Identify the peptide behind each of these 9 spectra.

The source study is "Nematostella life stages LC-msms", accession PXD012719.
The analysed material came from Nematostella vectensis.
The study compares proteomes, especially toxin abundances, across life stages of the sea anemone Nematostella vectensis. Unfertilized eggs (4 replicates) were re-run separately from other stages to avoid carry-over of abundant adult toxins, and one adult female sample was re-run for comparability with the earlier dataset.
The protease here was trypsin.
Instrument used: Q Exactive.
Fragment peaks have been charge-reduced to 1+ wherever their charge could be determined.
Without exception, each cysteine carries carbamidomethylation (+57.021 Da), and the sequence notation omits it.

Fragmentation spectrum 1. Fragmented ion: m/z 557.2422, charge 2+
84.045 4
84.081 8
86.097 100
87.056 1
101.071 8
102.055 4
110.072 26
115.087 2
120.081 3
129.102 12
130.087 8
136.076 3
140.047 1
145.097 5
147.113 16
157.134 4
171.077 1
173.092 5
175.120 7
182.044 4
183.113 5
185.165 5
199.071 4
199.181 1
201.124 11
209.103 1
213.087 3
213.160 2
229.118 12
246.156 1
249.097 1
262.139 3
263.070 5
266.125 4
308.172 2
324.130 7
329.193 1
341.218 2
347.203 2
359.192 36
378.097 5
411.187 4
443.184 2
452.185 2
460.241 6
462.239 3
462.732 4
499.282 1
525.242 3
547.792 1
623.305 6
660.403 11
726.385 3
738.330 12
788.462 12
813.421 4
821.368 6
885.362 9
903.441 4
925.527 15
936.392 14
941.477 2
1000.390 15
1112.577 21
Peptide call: IDM(ox)DYTPDK, probability 0.99
Chemical formula: C47H72N10O19S
Theoretical neutral mass: 1112.4696 Da
Order not shown by the fragments: none
Peaks accounted for:
K-NH3 immonium	84.08
L/I immonium	86.10
y(1)-H2O	129.10
y(1)-NH3	130.09
Y immonium	136.08
y(1)	147.11
a(2)	201.12
int PD	213.09
b(2)	229.12
y(2)	262.14
int DM(ox)	263.07
y(3)	359.19
int DM(ox)D	378.10
y(7)-CH4SO²⁺	411.19
y(7)²⁺	443.18
y(4)	460.24
p-CH4SO²⁺	525.24
y(5)	623.31
y(6)	738.33
y(7)-CH4SO	821.37
y(7)	885.36
y(8)-CH4SO	936.39
y(8)	1000.39

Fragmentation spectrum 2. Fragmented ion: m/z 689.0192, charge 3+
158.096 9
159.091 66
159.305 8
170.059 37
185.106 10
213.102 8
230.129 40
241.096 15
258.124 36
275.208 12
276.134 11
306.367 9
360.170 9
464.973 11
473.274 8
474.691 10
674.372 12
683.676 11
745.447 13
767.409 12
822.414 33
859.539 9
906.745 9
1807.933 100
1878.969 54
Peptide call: WAFQNADMDKIDELLKK, probability 0.90
Chemical formula: C93H145N23O28S
Theoretical neutral mass: 2064.0350 Da
Order not shown by the fragments: F3-A6, D7-I11, D12-L15
Peaks accounted for:
W immonium	159.09
a(2)	230.13
b(2)	258.12
y(2)	275.21
int FQ	276.13
y(11)²⁺	674.37
y(6)	745.45
y(14)-NH3²⁺	822.41
y(15)	1807.93
y(16)	1878.97

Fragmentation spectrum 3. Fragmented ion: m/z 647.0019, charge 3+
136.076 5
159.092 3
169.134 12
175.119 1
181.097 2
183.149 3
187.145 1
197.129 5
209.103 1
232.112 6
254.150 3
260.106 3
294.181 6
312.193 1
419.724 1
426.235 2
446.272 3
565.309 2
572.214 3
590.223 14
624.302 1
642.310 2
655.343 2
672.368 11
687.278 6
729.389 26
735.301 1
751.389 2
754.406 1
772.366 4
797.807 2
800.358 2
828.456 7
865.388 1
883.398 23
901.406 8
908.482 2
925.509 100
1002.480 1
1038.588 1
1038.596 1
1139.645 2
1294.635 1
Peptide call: CVDTGGPITIPVGPETLGR, probability 0.99
Chemical formula: C83H139N23O28S
Theoretical neutral mass: 1937.9881 Da
Order not shown by the fragments: C1-V2, D3-G6, P14-E15, T16-G18
Peaks accounted for:
int PV-CO	169.13
y(1)	175.12
int PV	197.13
a(2)	232.11
int PVG	254.15
b(2)	260.11
int PIT-H2O	294.18
int PIT	312.19
y(4)	446.27
b(6)-H2O	572.21
b(6)	590.22
y(6)-NH3	655.34
y(6)	672.37
b(7)	687.28
y(7)	729.39
a(8)	772.37
b(8)	800.36
y(8)	828.46
b(9)-H2O	883.40
b(9)	901.41
y(9)-NH3	908.48
y(9)	925.51
y(10)	1038.60
y(11)	1139.65

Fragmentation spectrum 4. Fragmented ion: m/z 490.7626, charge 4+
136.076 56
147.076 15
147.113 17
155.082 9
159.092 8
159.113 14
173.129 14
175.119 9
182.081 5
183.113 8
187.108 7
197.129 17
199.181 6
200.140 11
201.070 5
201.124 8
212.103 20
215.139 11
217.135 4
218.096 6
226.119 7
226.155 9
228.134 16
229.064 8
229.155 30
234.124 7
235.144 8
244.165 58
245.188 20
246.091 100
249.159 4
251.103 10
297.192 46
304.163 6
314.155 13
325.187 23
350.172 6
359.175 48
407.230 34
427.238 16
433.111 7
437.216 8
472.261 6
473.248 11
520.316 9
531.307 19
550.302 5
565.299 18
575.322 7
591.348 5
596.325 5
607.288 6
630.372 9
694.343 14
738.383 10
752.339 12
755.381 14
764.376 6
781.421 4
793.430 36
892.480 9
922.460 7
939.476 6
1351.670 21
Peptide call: ELKPDELDKVSDALYPK, probability 0.90
Chemical formula: C88H142N20O30
Theoretical neutral mass: 1959.0201 Da
Order not shown by the fragments: E1-K9, V10-D12
Peaks accounted for:
Y immonium	136.08
y(1)	147.11
a(2)	215.14
y(2)-H2O	226.16
y(2)	244.17
y(3)	407.23
y(4)	520.32
b(5)-H2O	565.30
y(5)	591.35
b(6)-H2O	694.34
y(8)	892.48
b(8)-H2O	922.46
b(12)-H2O	1351.67

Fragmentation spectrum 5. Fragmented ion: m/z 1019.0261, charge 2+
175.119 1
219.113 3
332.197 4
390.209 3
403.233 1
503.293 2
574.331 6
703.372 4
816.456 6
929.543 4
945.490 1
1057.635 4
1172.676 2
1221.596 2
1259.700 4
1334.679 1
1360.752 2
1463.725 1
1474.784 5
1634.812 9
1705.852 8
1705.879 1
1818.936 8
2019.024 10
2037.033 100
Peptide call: FALACNTSDKIIEAIQSR, probability 0.99
Chemical formula: C87H145N25O29S
Theoretical neutral mass: 2036.0361 Da
Order not shown by the fragments: S8-D9, Q16-S17
Peaks accounted for:
y(1)	175.12
b(2)	219.11
b(3)	332.20
y(3)	390.21
b(4)	403.23
y(4)	503.29
y(5)	574.33
y(6)	703.37
y(7)	816.46
y(8)	929.54
y(17)²⁺	945.49
y(9)	1057.64
b(11)	1221.60
y(11)	1259.70
b(12)	1334.68
y(12)	1360.75
b(13)	1463.73
y(13)	1474.78
y(14)	1634.81
y(15)	1705.85
y(16)	1818.94
p	2037.03

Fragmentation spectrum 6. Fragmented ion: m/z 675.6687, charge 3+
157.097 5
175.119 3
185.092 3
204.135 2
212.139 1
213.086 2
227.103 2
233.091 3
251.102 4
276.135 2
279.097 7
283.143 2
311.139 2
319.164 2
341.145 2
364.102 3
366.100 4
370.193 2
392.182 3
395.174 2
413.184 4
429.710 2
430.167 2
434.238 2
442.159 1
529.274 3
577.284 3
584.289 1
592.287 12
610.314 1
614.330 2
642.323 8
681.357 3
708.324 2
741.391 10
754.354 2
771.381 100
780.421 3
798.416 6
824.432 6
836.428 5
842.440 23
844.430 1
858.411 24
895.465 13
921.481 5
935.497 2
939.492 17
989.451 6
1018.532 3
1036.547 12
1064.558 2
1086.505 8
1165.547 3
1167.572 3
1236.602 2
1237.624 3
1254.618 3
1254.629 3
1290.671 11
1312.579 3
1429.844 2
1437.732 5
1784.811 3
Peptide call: YDLLHVTPPMSPPECLR, probability 0.99
Chemical formula: C90H141N23O26S2
Theoretical neutral mass: 2023.9860 Da
Order not shown by the fragments: Y1-D2, L4-H5, P12-L16
Peaks accounted for:
int SP-CO	157.10
y(1)	175.12
int SP	185.09
int PE	227.10
a(2)	251.10
b(2)	279.10
b(3)	392.18
int PPMS	413.18
y(7)²⁺	429.71
y(10)²⁺	592.29
a(5)	614.33
b(5)	642.32
b(6)	741.39
y(6)-NH3	754.35
y(6)	771.38
b(7)-H2O	824.43
b(7)	842.44
y(7)	858.41
b(8)-H2O	921.48
b(8)	939.49
y(8)	989.45
b(9)-H2O	1018.53
b(9)	1036.55
y(9)	1086.51
y(10)-H2O	1165.55
b(11)-H2O	1236.60
b(11)	1254.62

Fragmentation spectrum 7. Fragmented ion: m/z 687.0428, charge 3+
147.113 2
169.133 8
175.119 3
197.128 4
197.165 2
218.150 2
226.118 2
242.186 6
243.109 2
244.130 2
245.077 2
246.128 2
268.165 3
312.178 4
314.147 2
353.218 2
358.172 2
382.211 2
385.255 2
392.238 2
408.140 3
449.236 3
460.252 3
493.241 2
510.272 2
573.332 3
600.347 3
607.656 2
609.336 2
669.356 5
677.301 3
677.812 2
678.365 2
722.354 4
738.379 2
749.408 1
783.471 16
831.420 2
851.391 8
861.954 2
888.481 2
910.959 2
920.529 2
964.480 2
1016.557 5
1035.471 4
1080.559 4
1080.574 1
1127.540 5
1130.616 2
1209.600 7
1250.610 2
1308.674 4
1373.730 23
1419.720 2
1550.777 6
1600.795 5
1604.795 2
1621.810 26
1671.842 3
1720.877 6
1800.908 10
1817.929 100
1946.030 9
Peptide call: IKPVANQVECHPLLNQAK, probability 0.99
Chemical formula: C90H151N27O26S
Theoretical neutral mass: 2058.1044 Da
Order not shown by the fragments: N6-Q7, P12-L13, N15-Q16
Peaks accounted for:
y(1)	147.11
int PV-CO	169.13
int PV	197.13
y(2)	218.15
b(2)	242.19
int NQ	243.11
int PVA	268.17
int ANQ	314.15
int PVAN	382.21
y(7)²⁺	392.24
y(4)	460.25
y(5)	573.33
int PVANQV	609.34
y(7)	783.47
y(8)	920.53
y(9)	1080.56
y(10)	1209.60
y(11)	1308.67
y(13)	1550.78
y(14)-NH3	1604.80
y(14)	1621.81
y(15)	1720.88
y(16)-NH3	1800.91
y(16)	1817.93
y(17)	1946.03

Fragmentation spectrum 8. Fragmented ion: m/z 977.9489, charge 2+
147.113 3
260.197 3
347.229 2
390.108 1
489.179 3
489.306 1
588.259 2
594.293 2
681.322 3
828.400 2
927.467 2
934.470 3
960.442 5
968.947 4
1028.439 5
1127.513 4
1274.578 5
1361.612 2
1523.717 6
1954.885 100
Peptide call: ATSGDRPNNDVFSSCSLK, probability 0.90
Chemical formula: C79H127N25O31S
Theoretical neutral mass: 1953.8851 Da
Order not shown by the fragments: A1-D5, R6-D10, S14-C15
Peaks accounted for:
y(1)	147.11
y(2)	260.20
y(3)	347.23
y(5)	594.29
y(6)	681.32
y(7)	828.40
y(8)	927.47
p-H2O²⁺	968.95
b(10)	1028.44
b(11)	1127.51
b(12)	1274.58
b(13)	1361.61
y(13)	1523.72
p	1954.89

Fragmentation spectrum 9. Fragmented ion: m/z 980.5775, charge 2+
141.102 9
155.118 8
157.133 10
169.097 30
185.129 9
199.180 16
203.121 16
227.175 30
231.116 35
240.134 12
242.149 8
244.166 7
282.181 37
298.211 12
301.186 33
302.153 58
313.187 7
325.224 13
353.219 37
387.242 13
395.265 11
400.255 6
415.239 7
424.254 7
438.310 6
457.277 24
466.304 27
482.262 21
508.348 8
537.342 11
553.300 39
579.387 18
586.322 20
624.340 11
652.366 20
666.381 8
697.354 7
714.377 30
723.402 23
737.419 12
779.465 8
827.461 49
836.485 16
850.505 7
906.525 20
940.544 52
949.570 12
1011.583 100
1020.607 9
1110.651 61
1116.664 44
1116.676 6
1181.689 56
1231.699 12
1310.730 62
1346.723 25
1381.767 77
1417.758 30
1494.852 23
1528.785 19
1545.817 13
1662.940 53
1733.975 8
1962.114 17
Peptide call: ILAPALAEAVALLQEGVGPK, probability 0.99
Chemical formula: C90H154N22O26
Theoretical neutral mass: 1959.1405 Da
Order not shown by the fragments: P19-K20
Peaks accounted for:
int AP-CO	141.10
int LA-CO	157.13
int AP	169.10
int LA	185.13
a(2)	199.18
b(2)	227.18
int APA	240.13
int LQ	242.15
y(2)	244.17
int LAP	282.18
b(3)	298.21
y(3)	301.19
int LAPA	353.22
b(4)	395.27
y(4)	400.26
a(5)	438.31
y(5)	457.28
b(5)	466.30
int PALAE	482.26
int PALAEA	553.30
b(6)	579.39
y(6)	586.32
y(7)-NH3	697.35
y(7)	714.38
b(8)	779.47
y(8)	827.46
b(9)	850.51
y(9)	940.54
b(10)	949.57
y(10)	1011.58
b(11)	1020.61
y(11)	1110.65
y(12)	1181.69
y(13)	1310.73
y(14)	1381.77
y(15)	1494.85
y(17)	1662.94
y(18)	1733.98